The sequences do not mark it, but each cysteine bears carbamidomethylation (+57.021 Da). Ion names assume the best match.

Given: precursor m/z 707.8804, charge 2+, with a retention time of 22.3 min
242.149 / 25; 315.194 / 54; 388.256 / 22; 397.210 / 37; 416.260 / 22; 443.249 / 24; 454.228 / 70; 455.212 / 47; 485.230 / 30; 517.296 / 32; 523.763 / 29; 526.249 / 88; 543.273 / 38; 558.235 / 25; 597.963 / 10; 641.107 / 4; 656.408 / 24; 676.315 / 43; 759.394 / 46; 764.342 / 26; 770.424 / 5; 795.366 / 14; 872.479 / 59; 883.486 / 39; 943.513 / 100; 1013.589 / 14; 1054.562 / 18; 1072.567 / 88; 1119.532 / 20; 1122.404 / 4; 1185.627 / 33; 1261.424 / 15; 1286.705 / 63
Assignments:
388.26  y3 +LQK
517.30  y4 +E
759.39  y6 +QN
872.48  y7 +L
943.51  y8 +A
1072.57  y9 +E
1185.63  y10 +I
1286.71  y11 +T
543.27  b5
1054.56  y9-H2O
454.23  b4-H2O
455.21  b4-NH3
526.25  b5-NH3
242.15  internal-LQ
485.23  internal-LQNE
Proposed peptide: QTIEALQNELQK
How sure: near certain, 99%
Mods: none
Elemental formula: C60H103N17O22
Calculated mass: 1413.7464 Da
Error: -0.1 ppm
Share of listed intensity explained: 65%
Bonds covered: 8 of 11
Order taken from the database: Q7-N8, L10-K12

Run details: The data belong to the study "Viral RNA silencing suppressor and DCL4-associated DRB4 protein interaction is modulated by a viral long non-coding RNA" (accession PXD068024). The sample was taken from Nicotiana benthamiana. Sample details: material: leaf; treatment: TurboID-EYFP-p14 (bait); extract: streptavidin enrichment of biotinylated proteins; dose: 200 µM biotin; time: 40 h post-infiltration plus 6 h biotin; method: timsTOF Pro 2, DDA. The digesting enzyme was trypsin.